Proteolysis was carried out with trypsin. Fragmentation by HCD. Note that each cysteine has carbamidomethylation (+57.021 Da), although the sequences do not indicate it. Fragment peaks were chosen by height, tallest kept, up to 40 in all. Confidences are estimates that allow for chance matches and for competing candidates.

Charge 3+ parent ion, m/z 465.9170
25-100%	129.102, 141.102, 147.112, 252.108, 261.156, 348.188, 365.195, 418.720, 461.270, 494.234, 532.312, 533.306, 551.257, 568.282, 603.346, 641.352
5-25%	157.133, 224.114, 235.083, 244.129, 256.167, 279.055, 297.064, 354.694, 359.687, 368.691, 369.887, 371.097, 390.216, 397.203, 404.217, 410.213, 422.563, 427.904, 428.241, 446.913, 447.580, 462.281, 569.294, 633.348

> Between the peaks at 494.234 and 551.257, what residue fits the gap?
The gap is 57.023, which matches glycine (G), residue mass 57.021.

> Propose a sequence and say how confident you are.
NHLEGK[GG]AAISNK
Estimated probability: 0.99

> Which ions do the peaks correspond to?
y1 +K (147.11); y2 +N (261.16); y3 +S (348.19); y4 +I (461.27); y5 +A (532.31); y6 +A (603.35); y11²⁺ (641.35); y11³⁺ (427.90); b2 +NH (252.11); b3 +L (365.20); b4 +E (494.23); b5 +G (551.26); b6²⁺ +K[GG] (397.20); y1-H2O (129.10); y2-NH3 (244.13); b2-NH3 (235.08); a2 (224.11); internal-AAI (256.17); y11³⁺ M+1 (428.24); y4 M+1 (462.28); y5 M+1 (533.31)